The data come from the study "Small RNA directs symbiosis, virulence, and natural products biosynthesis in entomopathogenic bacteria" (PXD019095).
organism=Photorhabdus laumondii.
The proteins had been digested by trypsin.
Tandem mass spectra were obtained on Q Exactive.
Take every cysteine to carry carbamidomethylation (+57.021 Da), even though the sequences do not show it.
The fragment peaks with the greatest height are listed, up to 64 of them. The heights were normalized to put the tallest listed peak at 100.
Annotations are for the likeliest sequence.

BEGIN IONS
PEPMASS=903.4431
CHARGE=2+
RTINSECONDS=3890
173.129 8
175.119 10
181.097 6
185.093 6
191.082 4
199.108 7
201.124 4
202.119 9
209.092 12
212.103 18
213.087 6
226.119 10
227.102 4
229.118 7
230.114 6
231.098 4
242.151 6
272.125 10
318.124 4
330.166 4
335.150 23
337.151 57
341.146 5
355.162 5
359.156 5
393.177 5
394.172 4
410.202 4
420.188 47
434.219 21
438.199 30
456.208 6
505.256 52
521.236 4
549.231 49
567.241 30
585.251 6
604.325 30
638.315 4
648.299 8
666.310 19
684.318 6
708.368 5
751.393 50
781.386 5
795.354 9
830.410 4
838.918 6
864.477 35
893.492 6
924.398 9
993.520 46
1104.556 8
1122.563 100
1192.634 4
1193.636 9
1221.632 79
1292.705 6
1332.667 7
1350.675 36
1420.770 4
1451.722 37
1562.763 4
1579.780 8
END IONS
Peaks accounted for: {"y1": 175.119, "a2": 199.108, "int(EV-CO)": 201.124, "int(QT-CO)": 202.119, "b2-H2O": 209.092, "int(QT-H2O)": 212.103, "int(TE-H2O)": 213.087, "int(PQ)": 226.119, "b2": 227.102, "int(EV)": 229.118, "int(QT)": 230.114, "int(TE)": 231.098, "y2-NH3": 318.124, "int(TEV)": 330.166, "y2": 335.150, "b3-H2O": 337.151, "int(QTE-H2O)": 341.146, "b3": 355.162, "int(QTE)": 359.156, "y3": 434.219, "b4-H2O": 438.199, "b4": 456.208, "y4": 505.256, "b5-H2O": 567.241, "b5": 585.251, "y5": 604.325, "b6-H2O": 666.310, "b6": 684.318, "y6": 751.393, "y13-H2O++": 781.386, "b7-H2O": 795.354, "y14-NH3++": 830.410, "y14++": 838.918, "y7": 864.477, "b8-H2O": 924.398, "y8": 993.520, "y9-H2O": 1104.556, "y9": 1122.563, "y10": 1221.632, "y11-H2O": 1332.667, "y11": 1350.675, "y12": 1451.722, "y13-NH3": 1562.763, "y13": 1579.780}
Peptide: EPQTEVEELFVAVCR [99%]
Calculated monoisotopic mass: 1804.8666 Da
Backbone bonds with an ion: 14 of 14
Protein match: Macrodomain Ori protein (GPY51_10090, A0A6L9JJ50)
Protein's organism: Photorhabdus laumondii
Order not shown by the fragments: none